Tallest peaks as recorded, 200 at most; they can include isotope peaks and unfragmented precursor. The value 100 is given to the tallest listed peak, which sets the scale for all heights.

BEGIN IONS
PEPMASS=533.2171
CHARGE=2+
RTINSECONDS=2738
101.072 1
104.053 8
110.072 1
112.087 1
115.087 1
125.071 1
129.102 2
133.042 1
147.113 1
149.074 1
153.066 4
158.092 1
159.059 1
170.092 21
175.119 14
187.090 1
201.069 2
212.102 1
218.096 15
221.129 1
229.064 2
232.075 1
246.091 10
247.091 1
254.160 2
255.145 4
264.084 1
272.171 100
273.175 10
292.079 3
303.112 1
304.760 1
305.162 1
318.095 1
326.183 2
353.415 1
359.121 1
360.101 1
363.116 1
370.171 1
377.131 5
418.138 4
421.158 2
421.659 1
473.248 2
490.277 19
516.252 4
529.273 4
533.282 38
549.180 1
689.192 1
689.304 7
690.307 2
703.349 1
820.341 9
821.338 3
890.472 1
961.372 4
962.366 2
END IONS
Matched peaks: 175.12 y1+, 272.17 y2+, 529.27 y5+, 689.30 y6+, 820.34 y7+, 246.09 b2+, 377.13 b3+, 158.09 y1-NH3+, 254.16 y2-H2O+, 255.15 y2-NH3+, 370.17 y3-NH3+, 229.06 b2-NH3+, 359.12 b3-H2O+, 360.10 b3-NH3+, 218.10 a2+, 232.08 C(+57.02)A internal, 264.08 MC(+57.02)-CO internal, 292.08 MC(+57.02) internal, 303.11 C(+57.02)AA internal, 363.12 MC(+57.02)A internal, 418.14 C(+57.02)AAD internal, 104.05 Imm-M, 112.09 Imm-R-NH3, 133.04 Imm-C(cam), 273.18 y2+ isotope, 690.31 y6+ isotope, 821.34 y7+ isotope
Likeliest peptide: NMMC(+57.02)AADPR 0.99
Error: -0.5 ppm
Cleavages seen: 5 of 8
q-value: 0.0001
Neutral mass: 1064.420 Da
Residues the ladder does not order: N1-M2, A5-D7

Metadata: For digestion, trypsin was used. Instrument = Q Exactive.